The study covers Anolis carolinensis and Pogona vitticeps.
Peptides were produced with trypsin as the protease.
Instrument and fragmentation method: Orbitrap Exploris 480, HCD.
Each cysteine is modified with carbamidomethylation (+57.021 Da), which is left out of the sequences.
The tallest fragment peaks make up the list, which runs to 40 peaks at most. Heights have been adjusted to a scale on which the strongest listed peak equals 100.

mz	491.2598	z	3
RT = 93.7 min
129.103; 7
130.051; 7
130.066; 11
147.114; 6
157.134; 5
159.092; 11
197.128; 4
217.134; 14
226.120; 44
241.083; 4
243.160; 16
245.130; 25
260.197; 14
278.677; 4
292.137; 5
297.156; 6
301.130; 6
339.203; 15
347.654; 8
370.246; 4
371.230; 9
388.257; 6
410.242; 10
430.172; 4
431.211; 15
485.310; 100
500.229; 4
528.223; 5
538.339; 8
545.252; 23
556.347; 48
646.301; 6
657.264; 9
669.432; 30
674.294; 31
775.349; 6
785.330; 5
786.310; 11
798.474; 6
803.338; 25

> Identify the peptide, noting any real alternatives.
* PFWNEEIAPQIK (99%)

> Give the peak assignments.
485.310 [y4], 556.347 [y5], 226.120 [PQ internal], 674.294 [b5], 669.432 [y6], 245.130 [b2], 803.338 [b6], 545.252 [b4], 243.160 [y4(2+)], 431.211 [b3], 339.203 [PQI internal], 260.197 [y2], 217.134 [a2], 786.310 [b6-NH3], 159.092 [Imm-W], 410.242 [IAPQ internal], 657.264 [b5-NH3], 371.230 [y3-NH3], 129.103 [y1-H2O], 646.301 [a5], 388.257 [y3], 147.114 [y1], 301.130 [WN internal], 798.474 [y7], 775.349 [a6], 297.156 [APQ internal], 528.223 [b4-NH3], 785.330 [b6-H2O], 278.677 [y5(2+)], 430.172 [WNE internal], 370.246 [y3-H2O]

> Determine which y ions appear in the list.
y1, y2, y3, y4, y5, y6 and y7.

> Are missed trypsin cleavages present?
None.

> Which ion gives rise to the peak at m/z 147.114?
The ion observed at m/z 147.114 is y1. It represents the last residue (K), charge 1+.

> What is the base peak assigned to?
m/z 485.310 is due to y4, that is, the last 4 residues (PQIK), charge 1+.